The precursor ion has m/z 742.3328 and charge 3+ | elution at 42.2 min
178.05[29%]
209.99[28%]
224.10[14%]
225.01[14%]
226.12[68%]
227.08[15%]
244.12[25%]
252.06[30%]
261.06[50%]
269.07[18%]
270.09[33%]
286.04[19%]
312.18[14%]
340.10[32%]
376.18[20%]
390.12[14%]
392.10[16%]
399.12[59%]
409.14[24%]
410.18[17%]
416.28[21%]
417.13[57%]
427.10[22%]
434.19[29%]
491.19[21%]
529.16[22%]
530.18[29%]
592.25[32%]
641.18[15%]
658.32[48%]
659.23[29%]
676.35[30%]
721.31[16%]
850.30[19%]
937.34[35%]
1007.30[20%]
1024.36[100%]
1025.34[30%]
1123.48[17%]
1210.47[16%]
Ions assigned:
m/z 261.06: y2
m/z 376.18: y3
m/z 491.19: y4
m/z 592.25: y5
m/z 721.31: y6
m/z 850.30: y7
m/z 937.34: y8
m/z 1024.36: y9
m/z 1123.48: y10
m/z 1210.47: y11
m/z 434.19: b3
m/z 676.35: b5
m/z 244.12: y2-NH3
m/z 269.07: b2-H2O
m/z 270.09: b2-NH3
m/z 417.13: b3-NH3
m/z 530.18: b4-NH3
m/z 658.32: b5-H2O
m/z 1025.34: y9 isotope
ID: [Carbamidomethyl]-QTFLEPQNSVSSEETDDNK (confidence 0.45)
Precursor neutral mass: 2223.977 Da

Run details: Cleavage enzyme: trypsin. Dissociation method: HCD. The fragment scans are low resolution (about ±0.5 m/z).